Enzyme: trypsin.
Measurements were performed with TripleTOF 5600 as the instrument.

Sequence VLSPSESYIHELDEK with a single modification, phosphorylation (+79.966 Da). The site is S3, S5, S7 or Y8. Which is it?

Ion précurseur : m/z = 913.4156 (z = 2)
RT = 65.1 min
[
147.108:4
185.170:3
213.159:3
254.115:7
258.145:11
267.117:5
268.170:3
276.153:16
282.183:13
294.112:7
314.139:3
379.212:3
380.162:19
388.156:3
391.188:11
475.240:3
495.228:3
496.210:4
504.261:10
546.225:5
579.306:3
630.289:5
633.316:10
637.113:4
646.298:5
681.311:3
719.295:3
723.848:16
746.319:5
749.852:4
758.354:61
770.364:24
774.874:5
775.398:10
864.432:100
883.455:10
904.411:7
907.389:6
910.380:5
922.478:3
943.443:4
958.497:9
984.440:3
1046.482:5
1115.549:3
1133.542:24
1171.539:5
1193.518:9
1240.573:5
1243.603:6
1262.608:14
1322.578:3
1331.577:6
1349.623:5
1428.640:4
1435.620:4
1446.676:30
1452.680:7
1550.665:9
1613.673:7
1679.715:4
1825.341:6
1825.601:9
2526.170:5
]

The site is S3: VLS(+79.97)PSESYIHELDEK. Putting the modification on S3 matches b3+ at 380.162, y12++ at 723.848 and y12+ at 1446.676; putting it on S5 does not. Compatible with b3+ at 380.162, y9+ at 1133.542 and y12+ at 1446.676: S3. Not compatible: S7. Looking at b3+ at 380.162, y9+ at 1133.542 and y12+ at 1446.676, the match is with S3, not with Y8.

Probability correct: 99%
Annotation: 276.153 is y2+ | 391.188 is y3+ | 504.261 is y4+ | 633.316 is y5+ | 770.364 is y6+ | 883.455 is y7+ | 1133.542 is y9+ | 1262.608 is y10+ | 1349.623 is y11+ | 1446.676 is y12+ | 723.848 is y12++ | 1613.673 is y13+ | 213.159 is b2+ | 380.162 is b3+ | 1193.518 is b10+ | 1322.578 is b11+ | 1550.665 is b13+ | 1679.715 is b14+ | 258.145 is y2-H2O+ | 1115.549 is y9-H2O+ | 1428.640 is y12-H2O+ | 758.354 is y13-H3PO4++ | 282.183 is b3-H3PO4+ | 546.225 is b5-H2O+ | 958.497 is b9-H3PO4+ | 1452.680 is b13-H3PO4+ | 864.432 is prec-H3PO4++ | 904.411 is prec-H2O++